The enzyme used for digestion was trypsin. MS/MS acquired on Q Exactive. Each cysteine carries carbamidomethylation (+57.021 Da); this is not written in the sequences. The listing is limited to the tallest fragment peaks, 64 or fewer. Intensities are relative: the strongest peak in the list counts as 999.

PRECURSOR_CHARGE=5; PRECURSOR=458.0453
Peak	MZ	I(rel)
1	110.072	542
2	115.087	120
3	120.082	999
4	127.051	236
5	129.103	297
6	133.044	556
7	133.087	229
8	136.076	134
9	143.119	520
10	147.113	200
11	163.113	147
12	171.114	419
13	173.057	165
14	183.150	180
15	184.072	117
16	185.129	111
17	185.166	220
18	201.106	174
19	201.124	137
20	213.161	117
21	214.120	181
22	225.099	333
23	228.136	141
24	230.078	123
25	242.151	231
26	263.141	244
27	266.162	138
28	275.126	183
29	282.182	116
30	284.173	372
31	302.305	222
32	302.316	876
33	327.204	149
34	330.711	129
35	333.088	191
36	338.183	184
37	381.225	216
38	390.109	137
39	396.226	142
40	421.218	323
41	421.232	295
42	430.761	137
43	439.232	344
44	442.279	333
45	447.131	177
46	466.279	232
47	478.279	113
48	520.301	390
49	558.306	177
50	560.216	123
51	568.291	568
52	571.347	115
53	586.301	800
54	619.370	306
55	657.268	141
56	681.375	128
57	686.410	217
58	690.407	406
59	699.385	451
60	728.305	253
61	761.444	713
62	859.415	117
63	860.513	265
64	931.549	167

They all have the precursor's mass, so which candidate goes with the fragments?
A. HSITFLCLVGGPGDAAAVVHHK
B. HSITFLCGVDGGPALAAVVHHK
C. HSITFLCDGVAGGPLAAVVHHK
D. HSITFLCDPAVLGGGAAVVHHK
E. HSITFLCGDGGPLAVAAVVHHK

E fits best.

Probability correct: 99%
Peak labels: 120.082 immonium F, 586.301 b5, 761.444 y7, 568.291 b5-H2O, 133.044 immonium C(cam), 110.072 immonium H, 143.119 internal AV-CO, 699.385 b6, 171.114 internal AV, 690.407 y6, 520.301 y4, 284.173 y2, 439.232 b4, 225.099 b2, 421.218 b4-H2O, 619.370 y5, 129.103 y1-H2O, 421.232 y3, 860.513 y8, 466.279 y9^2, 242.151 internal AVA, 381.225 y7^2, 147.113 y1, 333.088 internal CGD, 338.183 b3, 275.126 internal HH, 558.306 a5, 931.549 y9, 173.057 internal GD, 266.162 y2-H2O, 201.124 internal SI, 390.109 internal CGDG, 430.761 y8^2, 681.375 b6-H2O, 230.078 internal GDG, 859.415 b7, 282.182 internal PLA, 571.347 y11^2, 185.129 internal LA